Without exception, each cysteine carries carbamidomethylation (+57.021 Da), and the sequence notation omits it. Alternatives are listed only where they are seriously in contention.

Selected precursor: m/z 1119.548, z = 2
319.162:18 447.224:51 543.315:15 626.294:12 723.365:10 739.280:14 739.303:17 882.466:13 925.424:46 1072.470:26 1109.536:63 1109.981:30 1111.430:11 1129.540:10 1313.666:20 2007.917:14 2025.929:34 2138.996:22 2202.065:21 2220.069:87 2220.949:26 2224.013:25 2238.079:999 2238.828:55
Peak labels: 319.16 y3+, 447.22 y5+, 543.32 b6+, 723.37 y7+, 925.42 y9+, 1109.54 y11+, 1129.54 b12+, 1313.67 b14+, 2007.92 y21-H2O+, 2025.93 y21+, 2139.00 y22+, 2238.08 precursor+
Best candidate: VIGTATSENGAQAISDYLGAN[Deamidated]GK
Assignment confidence: strong, 85%
Alternatives: anything else, very weak, 15%
Elemental formula: C94H152N26O37
Monoisotopic mass: 2237.0812 Da
Explained intensity: 80%
Species: Escherichia coli
Residues whose order the peaks leave open: G3-T6, S7-Q12, A13-I14, S15-D16, Y17-L18, G19-A20, N21-K23

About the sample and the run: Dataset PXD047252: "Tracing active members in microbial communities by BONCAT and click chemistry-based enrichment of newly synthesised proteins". Organisms in this study: Saccharomyces cerevisiae and Escherichia coli str. K-12 substr. W3110. Enzymatic digestion was performed using trypsin. The peptides were measured on Bruker Daltonics timsTOF series.